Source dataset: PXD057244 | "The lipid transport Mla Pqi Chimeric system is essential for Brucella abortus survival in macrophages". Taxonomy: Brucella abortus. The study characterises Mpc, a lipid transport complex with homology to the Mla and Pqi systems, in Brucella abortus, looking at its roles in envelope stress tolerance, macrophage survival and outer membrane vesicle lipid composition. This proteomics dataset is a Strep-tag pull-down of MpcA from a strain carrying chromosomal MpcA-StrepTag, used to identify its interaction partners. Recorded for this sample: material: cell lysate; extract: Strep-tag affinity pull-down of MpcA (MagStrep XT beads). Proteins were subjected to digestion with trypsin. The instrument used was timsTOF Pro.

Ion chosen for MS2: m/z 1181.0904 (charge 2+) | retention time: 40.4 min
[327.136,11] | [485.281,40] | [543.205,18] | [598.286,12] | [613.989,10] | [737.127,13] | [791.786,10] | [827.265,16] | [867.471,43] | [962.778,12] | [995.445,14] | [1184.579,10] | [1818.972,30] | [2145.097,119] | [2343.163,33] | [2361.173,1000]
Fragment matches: 485.28 = y4, 867.47 = y8, 1818.97 = y18, 2145.10 = y21, 543.21 = b5, 995.45 = b10, 2361.17 = precursor
Best hit: SEPNDPNAVALATVDPDGLPNVR
Certainty: 60%
Other possibilities: none of these [40%]
Precursor neutral mass: 2360.166 Da